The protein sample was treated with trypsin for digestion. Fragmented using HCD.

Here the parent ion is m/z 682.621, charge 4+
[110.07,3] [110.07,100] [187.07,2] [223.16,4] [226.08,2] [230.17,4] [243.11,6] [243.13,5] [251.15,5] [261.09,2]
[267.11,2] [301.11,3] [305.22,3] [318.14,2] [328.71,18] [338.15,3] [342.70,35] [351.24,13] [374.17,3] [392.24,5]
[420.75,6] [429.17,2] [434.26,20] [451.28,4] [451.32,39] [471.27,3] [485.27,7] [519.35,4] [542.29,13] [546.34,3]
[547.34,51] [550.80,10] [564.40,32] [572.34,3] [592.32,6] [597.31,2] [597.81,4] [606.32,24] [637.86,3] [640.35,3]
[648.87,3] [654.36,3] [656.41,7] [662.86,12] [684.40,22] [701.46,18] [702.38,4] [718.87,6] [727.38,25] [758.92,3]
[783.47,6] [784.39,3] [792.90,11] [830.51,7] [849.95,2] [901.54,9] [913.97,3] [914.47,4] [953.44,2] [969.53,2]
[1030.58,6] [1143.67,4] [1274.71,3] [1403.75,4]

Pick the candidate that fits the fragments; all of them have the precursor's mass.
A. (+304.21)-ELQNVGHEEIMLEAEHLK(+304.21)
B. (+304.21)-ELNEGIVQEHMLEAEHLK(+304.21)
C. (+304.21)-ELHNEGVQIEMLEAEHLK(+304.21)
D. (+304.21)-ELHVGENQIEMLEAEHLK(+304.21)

(+304.21)-ELHVGENQIEMLEAEHLK(+304.21), listed as D. Matched b and y fragment ions: 19 for A, 18 for B, 25 for C and 30 for D.

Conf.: very strong, 99%
Fragment ions: 110.07 (Imm-H); 187.07 (int. GE); 223.16 (int. LH-28); 243.11 (int. NQ); 243.13 (int. IE); 251.15 (int. LH); 261.09 (int. EM); 267.11 (int. EH); 301.11 (int. GEN); 305.22 (cleaved tag); 338.15 (int. AEH); 342.70 (b3^2); 351.24 (y3^2); 374.17 (int. IEM); 392.24 (b4^2); 420.75 (b5^2); 429.17 (int. GENQ); 434.26 (b1); 451.28 (y5^2); 451.32 (y1); 485.27 (b6^2); 519.35 (a2); 542.29 (b7^2); 547.34 (b2); 564.40 (y2); 572.34 (y7^2); 597.31 (b8-18^2); 597.81 (b8-17^2); 606.32 (b8^2); 637.86 (y8^2); 654.36 (b9-17^2); 656.41 (a3); 662.86 (b9^2); 684.40 (b3); 701.46 (y3); 702.38 (y9^2); 718.87 (b10-17^2); 727.38 (b10^2); 758.92 (y10^2); 783.47 (b4); 784.39 (b11-17^2); 792.90 (b11^2); 830.51 (y4); 901.54 (y5); 913.97 (b13^2); 914.47 (b13^2 isotope); 969.53 (b6); 1030.58 (y6); 1143.67 (y7); 1274.71 (y8); 1403.75 (y9)